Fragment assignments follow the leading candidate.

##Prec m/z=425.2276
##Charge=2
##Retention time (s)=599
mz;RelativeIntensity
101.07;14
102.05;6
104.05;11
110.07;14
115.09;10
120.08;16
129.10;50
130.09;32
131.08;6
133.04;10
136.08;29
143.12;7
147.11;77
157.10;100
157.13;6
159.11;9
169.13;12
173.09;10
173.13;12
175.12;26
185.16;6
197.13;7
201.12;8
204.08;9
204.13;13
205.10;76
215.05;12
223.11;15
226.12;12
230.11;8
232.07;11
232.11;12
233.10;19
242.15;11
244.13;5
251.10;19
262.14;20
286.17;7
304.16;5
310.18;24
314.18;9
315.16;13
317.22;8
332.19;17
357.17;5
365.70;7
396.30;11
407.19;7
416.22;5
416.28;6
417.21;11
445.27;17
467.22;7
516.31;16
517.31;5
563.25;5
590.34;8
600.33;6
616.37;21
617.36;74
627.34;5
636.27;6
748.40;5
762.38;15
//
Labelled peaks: 101.07 imm(Q); 104.05 imm(M); 129.10 y1-18; 130.09 y1-17; 147.11 y1; 204.13 y2; 205.10 a2; 233.10 b2; 286.17 int. TAL; 315.16 y3-17; 332.19 y3; 365.70 y7-18^2+; 416.22 prec-18^2+; 445.27 y4; 516.31 y5; 600.33 y6-17; 617.36 y6; 748.40 y7
Plausible peptides:
1. TMTALQGK (99%)
Calculated mass: 848.4426 Da
Mass error: -2.3 ppm
Bonds covered: 7 of 7
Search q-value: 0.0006
Protein: T-complex protein 1 subunit gamma (CCT3, Q84WV1)
Residues: 462-469
Precursor neutral mass: 848.441 Da
Stretches of unproven order: none

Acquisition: This one is from Arabidopsis thaliana. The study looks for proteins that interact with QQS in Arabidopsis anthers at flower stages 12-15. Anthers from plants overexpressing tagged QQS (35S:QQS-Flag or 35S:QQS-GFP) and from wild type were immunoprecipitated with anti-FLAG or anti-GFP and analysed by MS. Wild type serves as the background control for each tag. Experimental condition: material: anthers; time: flower stage 12-15; genotype: QQS overexpression (35S:QQS-GFP); extract: anti-GFP immunoprecipitation. Peptides were produced with trypsin as the protease. Acquisition details: instrument LTQ, fragmentation HCD.